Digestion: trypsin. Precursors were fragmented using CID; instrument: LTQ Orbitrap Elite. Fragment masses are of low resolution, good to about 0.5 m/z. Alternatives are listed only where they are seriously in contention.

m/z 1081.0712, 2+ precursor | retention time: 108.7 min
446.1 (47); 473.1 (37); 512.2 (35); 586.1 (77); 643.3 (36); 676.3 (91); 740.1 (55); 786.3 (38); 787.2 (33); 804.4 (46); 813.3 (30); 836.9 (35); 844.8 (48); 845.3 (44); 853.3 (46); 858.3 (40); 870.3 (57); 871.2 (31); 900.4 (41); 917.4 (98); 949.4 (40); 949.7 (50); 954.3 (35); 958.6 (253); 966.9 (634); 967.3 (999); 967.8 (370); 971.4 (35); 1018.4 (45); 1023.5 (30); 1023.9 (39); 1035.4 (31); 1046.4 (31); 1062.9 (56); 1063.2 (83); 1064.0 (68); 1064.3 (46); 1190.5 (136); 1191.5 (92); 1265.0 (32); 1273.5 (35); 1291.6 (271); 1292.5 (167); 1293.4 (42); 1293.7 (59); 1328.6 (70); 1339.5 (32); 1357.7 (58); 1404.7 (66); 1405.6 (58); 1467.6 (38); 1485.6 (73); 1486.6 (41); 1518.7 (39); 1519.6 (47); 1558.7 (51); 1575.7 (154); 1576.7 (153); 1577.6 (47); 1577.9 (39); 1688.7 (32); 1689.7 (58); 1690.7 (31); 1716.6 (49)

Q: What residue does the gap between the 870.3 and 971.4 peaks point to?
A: They sit 101.1 apart, and that matches threonine (T) (residue mass 101.0).

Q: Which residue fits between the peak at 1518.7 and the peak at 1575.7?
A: The separation is 57.0, consistent with glycine (G) at residue mass 57.0.

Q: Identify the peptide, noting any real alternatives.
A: DLPFLGNLTDGTLQTETVVK
P(correct): 0.99

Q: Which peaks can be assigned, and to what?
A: y4 at 446.1 | y6 at 676.3 | y7 at 804.4 | y8 at 917.4 | y9 at 1018.4 | y11 at 1190.5 | y12 at 1291.6 | y13 at 1404.7 | y14 at 1518.7 | y15 at 1575.7 | y16 at 1688.7 | y16^2 at 844.8 | y18^2 at 967.3 | y19^2 at 1023.5 | b4 at 473.1 | b5 at 586.1 | b6 at 643.3 | b8 at 870.3 | b9 at 971.4 | b13 at 1357.7 | b14 at 1485.6 | y7-H2O at 786.3 | y8-NH3 at 900.4 | y12-H2O at 1273.5 | b8-NH3 at 853.3 | b13-H2O at 1339.5 | b14-H2O at 1467.6 | b8 isotope at 871.2 | y11 isotope at 1191.5 | y12 isotope at 1292.5 | y13 isotope at 1405.6 | b14 isotope at 1486.6 | y15 isotope at 1576.7

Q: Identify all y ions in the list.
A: y4, y6, y7, y8, y9, y11, y12, y13, y14, y15, y16, y18 and y19.

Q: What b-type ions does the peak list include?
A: b4, b5, b6, b8, b9, b13 and b14.

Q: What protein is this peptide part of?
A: ABC transporter substrate-binding protein (A4A59_17965, A0A154II38, Rhizobium leguminosarum), residues 96 to 115 (shared; other genes: 18).